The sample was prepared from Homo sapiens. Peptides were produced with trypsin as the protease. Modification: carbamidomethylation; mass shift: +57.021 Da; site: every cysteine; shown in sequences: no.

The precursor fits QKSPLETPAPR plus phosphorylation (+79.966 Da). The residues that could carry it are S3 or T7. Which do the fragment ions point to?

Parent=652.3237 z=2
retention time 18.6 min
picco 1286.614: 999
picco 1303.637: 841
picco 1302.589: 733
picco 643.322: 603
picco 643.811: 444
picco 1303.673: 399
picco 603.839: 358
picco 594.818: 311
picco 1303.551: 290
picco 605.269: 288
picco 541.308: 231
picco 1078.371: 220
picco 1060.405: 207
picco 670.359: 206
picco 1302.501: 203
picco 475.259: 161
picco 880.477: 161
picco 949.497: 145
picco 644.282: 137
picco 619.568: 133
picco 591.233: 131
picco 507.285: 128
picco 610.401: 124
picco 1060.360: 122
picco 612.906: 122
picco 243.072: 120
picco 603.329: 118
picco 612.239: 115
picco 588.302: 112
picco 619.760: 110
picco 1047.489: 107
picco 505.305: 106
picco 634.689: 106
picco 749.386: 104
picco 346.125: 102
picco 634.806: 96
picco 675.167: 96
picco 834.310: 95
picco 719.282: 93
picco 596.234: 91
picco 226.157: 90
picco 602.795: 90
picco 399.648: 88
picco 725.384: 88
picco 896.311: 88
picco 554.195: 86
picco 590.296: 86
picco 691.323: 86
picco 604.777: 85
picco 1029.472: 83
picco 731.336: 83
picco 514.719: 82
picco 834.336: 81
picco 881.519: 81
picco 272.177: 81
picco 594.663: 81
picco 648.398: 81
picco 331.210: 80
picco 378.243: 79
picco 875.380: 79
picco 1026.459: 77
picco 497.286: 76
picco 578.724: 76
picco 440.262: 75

The modification is assigned to S3: QKS(ph)PLETPAPR. There is a fit between y5 at 541.308, y6 at 670.359 and y8 at 880.477 and S3, and none between y5 at 541.308, y6 at 670.359 and y8 at 880.477 and T7.

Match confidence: almost certain
Identified fragments: 440.262 [y4] | 475.259 [y9-H3PO4^2] | 541.308 [y5] | 588.302 [y10^2] | 603.329 [p-H3PO4^2] | 643.322 [p-H2O^2] | 643.811 [p-NH3^2] | 670.359 [y6] | 880.477 [y8] | 949.497 [y9-H3PO4] | 1029.472 [y9-H2O] | 1047.489 [y9] | 1303.637 [p]